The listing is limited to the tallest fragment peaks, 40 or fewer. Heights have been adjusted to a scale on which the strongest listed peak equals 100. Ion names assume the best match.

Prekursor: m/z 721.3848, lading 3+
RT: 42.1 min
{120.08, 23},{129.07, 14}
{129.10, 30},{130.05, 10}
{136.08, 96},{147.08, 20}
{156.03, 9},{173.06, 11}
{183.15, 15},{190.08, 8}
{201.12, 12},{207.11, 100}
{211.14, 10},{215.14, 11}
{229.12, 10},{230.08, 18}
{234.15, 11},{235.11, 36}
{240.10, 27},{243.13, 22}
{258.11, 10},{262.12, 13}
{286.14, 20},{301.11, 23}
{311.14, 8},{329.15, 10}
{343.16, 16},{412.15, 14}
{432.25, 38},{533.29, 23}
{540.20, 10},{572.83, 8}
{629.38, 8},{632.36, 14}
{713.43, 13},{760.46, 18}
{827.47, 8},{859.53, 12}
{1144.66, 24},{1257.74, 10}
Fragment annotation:
mz,ion
234.15,y2
432.25,y4
533.29,y5
632.36,y6
760.46,y7
859.53,y8
1144.66,y11
572.83,y11++
1257.74,y12
629.38,y12++
235.11,b2
129.10,y1-H2O
207.11,a2
173.06,internal-GD
201.12,internal-VT
229.12,internal-DL
230.08,internal-ND
240.10,internal-EQ-H2O
258.11,internal-EQ
286.14,internal-LGD
301.11,internal-AND
311.14,internal-EQA-H2O
329.15,internal-EQA
343.16,internal-NDL
136.08,imm(Y)
Best match: AYEQANDLLGDIVKVTPTSK
Reliability: fairly confident
PTMs: none
Calculated mass: 2161.1267 Da
Precursor mass error: +2.7 ppm
Cleavages seen: 9 of 19

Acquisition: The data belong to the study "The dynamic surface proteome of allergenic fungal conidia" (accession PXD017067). Conditions of this sample: organism: Alternaria alternata; material: resting conidia. The enzyme used for digestion was trypsin. The data come from Q Exactive.